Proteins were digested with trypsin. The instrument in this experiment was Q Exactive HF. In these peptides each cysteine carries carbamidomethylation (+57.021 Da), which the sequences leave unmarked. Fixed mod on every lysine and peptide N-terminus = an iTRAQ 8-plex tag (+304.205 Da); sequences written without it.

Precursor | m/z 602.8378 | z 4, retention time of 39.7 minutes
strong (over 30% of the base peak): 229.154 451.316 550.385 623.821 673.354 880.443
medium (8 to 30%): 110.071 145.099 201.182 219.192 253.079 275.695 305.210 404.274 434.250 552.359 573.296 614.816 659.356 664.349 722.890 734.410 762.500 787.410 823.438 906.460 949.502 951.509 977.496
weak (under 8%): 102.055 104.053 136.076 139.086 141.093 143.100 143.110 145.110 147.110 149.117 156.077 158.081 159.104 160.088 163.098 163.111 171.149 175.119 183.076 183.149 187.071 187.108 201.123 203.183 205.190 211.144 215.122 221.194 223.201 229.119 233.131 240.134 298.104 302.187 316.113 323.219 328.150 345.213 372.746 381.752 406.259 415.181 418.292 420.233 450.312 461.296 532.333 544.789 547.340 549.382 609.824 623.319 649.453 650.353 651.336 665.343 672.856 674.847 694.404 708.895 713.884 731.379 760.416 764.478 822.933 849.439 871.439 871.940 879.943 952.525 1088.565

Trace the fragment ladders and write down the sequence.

The precursor m/z of 602.8378 at charge 4+ translates to a neutral mass of 2407.322 Da.

For the y series, read from the C-terminus and start from water plus a proton (19.018):
y1 451.316: +432.298 = K(+304.21)
y2 550.385: +99.069 = V
y3 649.453: +99.068 = V
y4 764.478: +115.025 = D
Between the last y ion and the whole peptide (MH+): 1643.85 = a stretch that the mass alone does not identify

Stepping through the b ions from the N-terminus, beginning from a proton (1.007):
b1 434.250: +433.243 = E with the terminal +304.21
b2 547.340: +113.090 = L/I
b3 694.404: +147.064 = F
b4 823.438: +129.034 = E
b5 951.509: +128.071 = Q
b6 1088.565: +137.056 = H

Joining the ladders at b 1088.565 and y 764.478: 556.29 = a stretch that the mass alone does not identify

Together the steps give ELFEQH[556.29 Da]DVVK, with each open stretch written as its mass. I and L are not distinguished.

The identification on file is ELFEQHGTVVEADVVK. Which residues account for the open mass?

556.29 Da is GTVVEA, whose residues add up to 556.286.
Whole peptide: calculated 2407.321 Da, measured 2407.322.

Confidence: secure, 99%
Peaks accounted for: 102.055 [immonium E] | 110.071 [immonium H] | 187.071 [internal AD] | 201.123 [internal TV] | 229.119 [internal VE] | 275.695 [y2++] | 298.104 [internal EAD-H2O] | 305.210 [cleaved tag] | 316.113 [internal EAD] | 406.259 [a1+] | 415.181 [internal VEAD] | 434.250 [b1+] | 451.316 [y1+] | 544.789 [b6++] | 547.340 [b2+] | 550.385 [y2+] | 573.296 [b7++] | 614.816 [b8-H2O++] | 623.821 [b8++] | 649.453 [y3+] | 664.349 [b9-H2O++] | 673.354 [b9++] | 694.404 [b3+] | 713.884 [b10-H2O++] | 722.890 [b10++] | 764.478 [y4+] | 787.410 [b11++] | 822.933 [b12++] | 823.438 [b4+] | 871.439 [b13-H2O++] | 871.940 [b13-H2O++ M+1] | 880.443 [b13++] | 951.509 [b5+] | 1088.565 [b6+]